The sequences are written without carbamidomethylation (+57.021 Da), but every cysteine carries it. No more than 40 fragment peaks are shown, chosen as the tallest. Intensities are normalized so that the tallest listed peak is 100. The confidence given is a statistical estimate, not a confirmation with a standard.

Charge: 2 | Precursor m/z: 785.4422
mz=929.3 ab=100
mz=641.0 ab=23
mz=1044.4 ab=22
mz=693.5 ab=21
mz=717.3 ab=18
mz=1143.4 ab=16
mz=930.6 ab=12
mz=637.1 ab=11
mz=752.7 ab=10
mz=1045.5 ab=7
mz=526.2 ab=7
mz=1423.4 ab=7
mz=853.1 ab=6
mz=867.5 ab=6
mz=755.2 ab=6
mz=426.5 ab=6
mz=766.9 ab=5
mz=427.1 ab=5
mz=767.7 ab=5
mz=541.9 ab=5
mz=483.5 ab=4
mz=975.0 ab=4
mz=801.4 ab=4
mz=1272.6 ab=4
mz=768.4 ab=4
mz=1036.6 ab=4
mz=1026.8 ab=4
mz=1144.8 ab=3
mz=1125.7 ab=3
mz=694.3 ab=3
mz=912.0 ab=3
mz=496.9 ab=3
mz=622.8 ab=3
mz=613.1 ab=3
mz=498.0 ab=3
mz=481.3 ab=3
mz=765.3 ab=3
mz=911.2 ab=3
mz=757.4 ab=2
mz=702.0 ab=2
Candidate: ALLEVDPDFRGPLK
Probability: 99%
PTMs: none | Share of listed intensity explained: 62% | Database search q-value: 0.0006 | Protein match: Small ribosomal subunit protein uS9 (rpsI, A0A2T5IHG6) | Position in protein: 86-99 | Precursor neutral mass: 1568.870 Da | Order not shown by the fragments: A1-L2, P7-D8, F9-K14
Explained peaks:
- b_4, 427.1
- b_5, 526.2
- a_6, 613.1
- y_11 2+, 637.1
- y_12 2+, 693.5
- y_6, 717.3
- b_8, 853.1
- y_8-H2O, 911.2
- y_8, 929.3
- y_9, 1044.4
- y_9 13C, 1045.5
- y_10, 1143.4
- y_11, 1272.6

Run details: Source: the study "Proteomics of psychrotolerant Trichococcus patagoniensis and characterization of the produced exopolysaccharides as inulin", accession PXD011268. Sample from Trichococcus patagoniensis. Experimental condition: strain: DSM 18806T; material: cells; treatment: growth at 30 °C; extract: French press lysate, in-gel tryptic digest; fraction: gel slice d. The enzyme used for digestion was trypsin. Instrument: LTQ Orbitrap, CID. Expect fragment mass errors of up to 0.5 m/z.